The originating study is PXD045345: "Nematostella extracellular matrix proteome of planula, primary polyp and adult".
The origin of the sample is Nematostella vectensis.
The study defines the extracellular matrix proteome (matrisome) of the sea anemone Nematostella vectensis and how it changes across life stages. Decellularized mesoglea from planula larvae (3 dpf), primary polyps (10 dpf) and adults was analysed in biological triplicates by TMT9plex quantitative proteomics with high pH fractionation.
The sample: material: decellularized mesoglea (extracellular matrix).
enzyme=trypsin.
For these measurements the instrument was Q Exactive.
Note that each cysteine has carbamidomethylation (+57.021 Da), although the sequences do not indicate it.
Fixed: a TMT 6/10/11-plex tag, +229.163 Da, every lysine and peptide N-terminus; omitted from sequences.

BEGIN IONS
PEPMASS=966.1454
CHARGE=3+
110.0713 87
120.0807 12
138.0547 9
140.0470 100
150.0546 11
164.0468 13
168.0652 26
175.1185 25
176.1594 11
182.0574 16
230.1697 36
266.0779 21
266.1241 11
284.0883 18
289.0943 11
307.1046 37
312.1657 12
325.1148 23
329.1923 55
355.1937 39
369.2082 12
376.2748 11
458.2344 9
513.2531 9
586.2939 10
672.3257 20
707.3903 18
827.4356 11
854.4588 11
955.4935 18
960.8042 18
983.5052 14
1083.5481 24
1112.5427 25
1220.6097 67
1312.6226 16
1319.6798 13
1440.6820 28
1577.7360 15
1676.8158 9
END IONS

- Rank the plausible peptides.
  #1 TQTFFEEAEQHVHQQQIQEPGR: very strong, 99%

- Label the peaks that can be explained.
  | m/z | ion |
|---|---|
| 110.07 | immonium H |
| 1220.61 | y10 |
| 329.19 | y3 |
| 230.17 | intact tag |
| 1440.68 | b10 |
| 1112.54 | b7 |
| 175.12 | y1 |
| 1083.55 | y9 |
| 707.39 | b4 |
| 955.49 | y8 |
| 1312.62 | b9 |
| 1577.74 | b11 |
| 983.51 | b6 |
| 1319.68 | y11 |
| 312.17 | y3-NH3 |
| 120.08 | immonium F |
| 854.46 | b5 |
| 827.44 | y7 |
| 266.12 | internal QH |
| 586.29 | y5 |
| 1676.82 | b12 |
| 458.23 | y4 |

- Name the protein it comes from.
  V-type proton ATPase subunit a (NEMVEDRAFT_v1g234753, A7S1B9), residues 135 to 156; the same sequence is also encoded elsewhere (other genes: 1).

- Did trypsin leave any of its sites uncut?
  Zero.